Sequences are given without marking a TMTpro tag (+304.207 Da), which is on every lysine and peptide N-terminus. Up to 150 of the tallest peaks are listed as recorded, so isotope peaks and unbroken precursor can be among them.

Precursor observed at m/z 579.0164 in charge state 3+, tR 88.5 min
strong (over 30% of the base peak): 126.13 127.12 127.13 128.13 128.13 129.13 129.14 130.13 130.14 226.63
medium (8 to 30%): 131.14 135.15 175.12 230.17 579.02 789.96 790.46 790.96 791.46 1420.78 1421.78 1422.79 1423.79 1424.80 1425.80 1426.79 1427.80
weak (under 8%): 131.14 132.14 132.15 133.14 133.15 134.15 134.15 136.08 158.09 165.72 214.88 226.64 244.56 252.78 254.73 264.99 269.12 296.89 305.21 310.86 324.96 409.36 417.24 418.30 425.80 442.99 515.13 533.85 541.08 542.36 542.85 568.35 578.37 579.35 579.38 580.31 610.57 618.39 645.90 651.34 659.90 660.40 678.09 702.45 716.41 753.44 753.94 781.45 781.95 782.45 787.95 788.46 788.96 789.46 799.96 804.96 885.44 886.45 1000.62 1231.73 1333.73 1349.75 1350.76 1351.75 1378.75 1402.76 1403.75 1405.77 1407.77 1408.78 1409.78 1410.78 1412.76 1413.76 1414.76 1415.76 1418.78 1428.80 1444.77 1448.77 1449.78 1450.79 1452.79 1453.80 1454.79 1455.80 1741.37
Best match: LKFSAYLER [99%]
Elemental formula: C69[13C]14H133N15[15N]4O20 | Mass error: -3.0 ppm | Bonds covered: 5 of 8 | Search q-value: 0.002 | Organism: Mus musculus | Residues whose order the peaks leave open: F3-S4, A5-Y6, L7-E8
Peak assignments: 175.12 y1, 417.24 y3, 651.34 y5, 885.44 y7, 418.30 b1, 425.80 b2(2+), 542.85 b4(2+), 659.90 b6(2+), 158.09 y1-NH3, 533.85 b4-H2O(2+), 579.02 p(3+), 136.08 immonium Y, 305.21 cleaved tag, 126.13 reporter ion, 127.12 reporter ion, 127.13 reporter ion, 128.13 reporter ion, 128.13 reporter ion, 129.13 reporter ion, 129.14 reporter ion, 130.13 reporter ion, 130.14 reporter ion, 131.14 reporter ion, 131.14 reporter ion, 132.14 reporter ion, 132.15 reporter ion, 133.14 reporter ion, 133.15 reporter ion, 134.15 reporter ion, 134.15 reporter ion, 135.15 reporter ion, 579.35 p(3+) isotope, 660.40 b6(2+) isotope, 886.45 y7 isotope

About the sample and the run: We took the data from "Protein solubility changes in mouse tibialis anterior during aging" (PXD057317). Sampled organism(s): Mus musculus. The study examines age-related changes in protein solubility (the insoluble proteome) in mouse tibialis anterior muscle. Soluble and insoluble tissue fractions from mice of different ages were labelled with 18-plex TMT, pooled, and fractionated before LC-MS/MS. Conditions of this sample: material: tibialis anterior muscle; fraction: 42. The enzyme used for digestion was trypsin. The mass spectrometer used was Orbitrap Exploris 480, with HCD as the fragmentation method.